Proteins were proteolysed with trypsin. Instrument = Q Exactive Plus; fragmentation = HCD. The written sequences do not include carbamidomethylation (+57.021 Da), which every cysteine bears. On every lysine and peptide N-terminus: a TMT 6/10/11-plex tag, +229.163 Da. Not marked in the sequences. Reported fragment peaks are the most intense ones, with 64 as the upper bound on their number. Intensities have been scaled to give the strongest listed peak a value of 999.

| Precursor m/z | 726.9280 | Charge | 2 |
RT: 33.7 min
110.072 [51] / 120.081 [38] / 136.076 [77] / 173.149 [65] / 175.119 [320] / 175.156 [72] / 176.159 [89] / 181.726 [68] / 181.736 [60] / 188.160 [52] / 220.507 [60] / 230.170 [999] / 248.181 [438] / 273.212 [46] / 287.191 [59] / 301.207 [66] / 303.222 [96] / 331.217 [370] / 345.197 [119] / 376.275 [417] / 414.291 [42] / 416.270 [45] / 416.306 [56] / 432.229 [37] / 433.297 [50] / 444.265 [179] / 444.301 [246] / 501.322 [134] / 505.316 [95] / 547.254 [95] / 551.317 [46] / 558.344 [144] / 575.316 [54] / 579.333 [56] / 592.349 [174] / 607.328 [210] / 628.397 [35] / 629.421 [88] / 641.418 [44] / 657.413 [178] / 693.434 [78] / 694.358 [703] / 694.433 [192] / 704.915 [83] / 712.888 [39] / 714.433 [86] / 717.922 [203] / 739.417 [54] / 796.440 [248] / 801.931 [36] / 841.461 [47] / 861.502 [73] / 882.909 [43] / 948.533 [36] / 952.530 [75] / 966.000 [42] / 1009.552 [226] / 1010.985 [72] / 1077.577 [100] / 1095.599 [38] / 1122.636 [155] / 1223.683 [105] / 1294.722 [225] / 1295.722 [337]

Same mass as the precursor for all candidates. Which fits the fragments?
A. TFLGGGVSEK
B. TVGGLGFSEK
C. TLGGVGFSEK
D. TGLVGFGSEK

C.

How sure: 99%
Fragment ions: 120.081 (Imm-F), 230.170 (tag ion), 303.222 (a1), 331.217 (b1), 376.275 (y1), 416.306 (a2), 444.301 (b2), 501.322 (b3), 505.316 (y2), 558.344 (b4), 592.349 (y3), 629.421 (a5), 657.413 (b5), 714.433 (b6), 717.922 (precursor-18^2), 739.417 (y4), 796.440 (y5), 861.502 (b7), 948.533 (b8), 952.530 (y7), 1009.552 (y8), 1077.577 (b9), 1122.636 (y9)